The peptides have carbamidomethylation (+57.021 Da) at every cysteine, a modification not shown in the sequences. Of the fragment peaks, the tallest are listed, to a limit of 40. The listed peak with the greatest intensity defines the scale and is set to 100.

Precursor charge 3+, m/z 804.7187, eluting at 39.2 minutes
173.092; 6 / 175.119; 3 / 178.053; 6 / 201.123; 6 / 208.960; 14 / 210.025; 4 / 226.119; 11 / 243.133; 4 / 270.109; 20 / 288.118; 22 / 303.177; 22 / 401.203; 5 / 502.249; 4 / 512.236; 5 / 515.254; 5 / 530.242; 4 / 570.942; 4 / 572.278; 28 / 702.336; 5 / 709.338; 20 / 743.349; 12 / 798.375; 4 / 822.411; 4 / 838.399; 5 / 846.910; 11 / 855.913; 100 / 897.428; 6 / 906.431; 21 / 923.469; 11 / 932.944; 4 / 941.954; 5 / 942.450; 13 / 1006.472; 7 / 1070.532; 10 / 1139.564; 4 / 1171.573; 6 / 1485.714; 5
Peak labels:
- 173.092: b2
- 175.119: y1
- 226.119: internal PQ
- 243.133: internal LE
- 270.109: b3-H2O
- 288.118: b3
- 303.177: y3
- 401.203: b4
- 502.249: a5
- 512.236: b5-H2O
- 515.254: y5
- 530.242: b5
- 572.278: y6
- 702.336: b7
- 709.338: y7
- 743.349: y14^2
- 798.375: y15-H2O^2
- 822.411: y8
- 846.910: y16-H2O^2
- 855.913: y16^2
- 897.428: y17-H2O^2
- 906.431: y17^2
- 923.469: y9
- 932.944: y18-H2O^2
- 941.954: y18^2
- 1006.472: y19^2
- 1070.532: y10
- 1171.573: y11
- 1485.714: y14
Peptide call: ATDLEATPQGEQTFTLHGPDGAR (99%)
Elemental formula: C102H158N30O38; Monoisotopic mass: 2411.1353 Da; Mass error: -0.4 ppm; Matched intensity: 87%; Bond coverage: 16 of 22; Organism: Amycolatopsis mediterranei; Order not shown by the fragments: A1-T2, P8-Q9, G10-Q12, P19-D20, G21-A22

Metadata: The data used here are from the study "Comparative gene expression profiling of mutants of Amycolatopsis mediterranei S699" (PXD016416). Taxonomy: Amycolatopsis mediterranei S699. Recorded for this sample: material: cells. Digestion was done with trypsin. Data acquired on Q Exactive.